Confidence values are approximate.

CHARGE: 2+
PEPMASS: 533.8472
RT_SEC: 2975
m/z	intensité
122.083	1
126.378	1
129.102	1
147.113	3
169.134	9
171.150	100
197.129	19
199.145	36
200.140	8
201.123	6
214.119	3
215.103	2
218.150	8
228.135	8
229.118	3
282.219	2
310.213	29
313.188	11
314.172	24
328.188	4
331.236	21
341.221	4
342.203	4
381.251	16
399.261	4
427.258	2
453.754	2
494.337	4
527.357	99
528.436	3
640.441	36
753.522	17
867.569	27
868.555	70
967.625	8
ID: VVN[Deamidated]IIPVIAK
Match probability: 99%
Also possible: none found
Molecular formula: C51H91N11O13; Error: +0.1 ppm; Explained intensity: 89%; Cleavages seen: 8 of 9; Protein's organism: Homo sapiens; Measured neutral mass: 1065.680 Da; Order not shown by the fragments: P6-V7
Assigned peaks:
m/z 147.113: y1
m/z 218.150: y2
m/z 331.236: y3
m/z 527.357: y5
m/z 640.441: y6
m/z 753.522: y7
m/z 868.555: y8
m/z 967.625: y9
m/z 199.145: b2
m/z 314.172: b3
m/z 427.258: b4
m/z 129.102: y1-H2O
m/z 200.140: y2-H2O
m/z 201.123: y2-NH3
m/z 171.150: a2
m/z 399.261: a4
m/z 169.134: internal PV-CO
m/z 197.129: internal PV
m/z 215.103: internal VN[Deamidated]
m/z 229.118: internal N[Deamidated]I
m/z 310.213: internal IPV
m/z 328.188: internal VN[Deamidated]I
m/z 342.203: internal N[Deamidated]II
m/z 381.251: internal PVIA

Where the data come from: The sample was sourced from Homo sapiens. The peptides come from proteins digested with trypsin. Fragmentation used: HCD.